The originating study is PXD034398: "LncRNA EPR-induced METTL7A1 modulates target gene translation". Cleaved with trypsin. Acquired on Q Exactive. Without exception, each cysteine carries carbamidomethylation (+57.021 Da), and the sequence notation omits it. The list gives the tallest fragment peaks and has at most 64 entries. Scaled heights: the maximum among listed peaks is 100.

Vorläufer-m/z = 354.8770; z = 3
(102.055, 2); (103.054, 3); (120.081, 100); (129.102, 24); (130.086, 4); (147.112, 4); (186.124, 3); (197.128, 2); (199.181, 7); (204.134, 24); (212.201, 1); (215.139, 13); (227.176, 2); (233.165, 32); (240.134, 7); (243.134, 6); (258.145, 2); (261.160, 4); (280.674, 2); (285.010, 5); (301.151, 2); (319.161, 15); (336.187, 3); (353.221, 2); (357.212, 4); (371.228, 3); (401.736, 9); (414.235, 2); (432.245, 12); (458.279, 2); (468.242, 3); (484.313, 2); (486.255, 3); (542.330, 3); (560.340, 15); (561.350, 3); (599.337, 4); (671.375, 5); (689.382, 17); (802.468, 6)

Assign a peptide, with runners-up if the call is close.
FILEKIDGK (prob. 99%)

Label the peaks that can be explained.
y1 = 147.112, y2 = 204.134, y3 = 319.161, y4 = 432.245, y5 = 560.340, y5++ = 280.674, y6 = 689.382, y7 = 802.468, y7++ = 401.736, y8++ = 458.279, b2 = 261.160, y1-H2O = 129.102, y1-NH3 = 130.086, y2-H2O = 186.124, y3-H2O = 301.151, y4-H2O = 414.235, y5-H2O = 542.330, y6-H2O = 671.375, y6-H2O++ = 336.187, a2 = 233.165, int IL-CO = 199.181, int LE-CO = 215.139, int IL = 227.176, int EK-H2O = 240.134, int LE = 243.134, int EK = 258.145, int LEK-H2O = 353.221, int KID = 357.212, int LEK = 371.228, int ILEK = 484.313, int EKID = 486.255, imm. E = 102.055, imm. F = 120.081